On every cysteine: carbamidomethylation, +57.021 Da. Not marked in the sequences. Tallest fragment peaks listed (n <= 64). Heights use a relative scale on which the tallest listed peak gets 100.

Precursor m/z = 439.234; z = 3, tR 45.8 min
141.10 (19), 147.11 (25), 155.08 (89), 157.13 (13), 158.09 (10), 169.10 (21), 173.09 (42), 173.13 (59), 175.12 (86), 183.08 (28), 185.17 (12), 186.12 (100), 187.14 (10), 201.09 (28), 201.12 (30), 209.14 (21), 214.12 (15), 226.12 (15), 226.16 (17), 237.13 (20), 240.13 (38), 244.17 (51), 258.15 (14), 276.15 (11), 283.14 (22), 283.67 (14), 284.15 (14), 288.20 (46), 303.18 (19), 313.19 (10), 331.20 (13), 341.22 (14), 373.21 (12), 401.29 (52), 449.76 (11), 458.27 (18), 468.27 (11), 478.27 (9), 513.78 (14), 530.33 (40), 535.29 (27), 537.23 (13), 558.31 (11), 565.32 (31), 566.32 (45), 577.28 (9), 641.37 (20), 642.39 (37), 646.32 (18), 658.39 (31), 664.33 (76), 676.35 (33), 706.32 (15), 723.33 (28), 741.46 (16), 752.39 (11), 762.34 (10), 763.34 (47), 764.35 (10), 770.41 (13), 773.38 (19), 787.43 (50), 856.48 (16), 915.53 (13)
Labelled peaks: 175.12 [y1] | 288.20 [y2] | 401.29 [y3] | 530.33 [y4] | 658.39 [y5] | 787.43 [y6] | 915.53 [y7] | 458.27 [y7++] | 558.31 [y9++] | 201.09 [b2] | 158.09 [y1-NH3] | 770.41 [y6-NH3] | 449.76 [y7-NH3++] | 513.78 [y8-H2O++] | 183.08 [b2-H2O] | 173.09 [a2]
Putative peptide: EAAEKEQELLR
P(correct): 99%
Not ruled out: none close
Elemental formula: C55H94N16O21; Monoisotopic mass: 1314.6779 Da; Explained intensity: 29%; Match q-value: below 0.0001; Order not shown by the fragments: E1-A2, A3-E4

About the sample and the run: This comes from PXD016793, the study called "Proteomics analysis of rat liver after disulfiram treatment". Origin (species): Rattus norvegicus. Experimental condition: strain: Sprague-Dawley; material: liver; treatment: none (standard diet alone); dose: 0 mg/kg body weight; medium: standard diet; time: 12 weeks. Proteins were digested with trypsin. Acquisition: HCD on Q Exactive.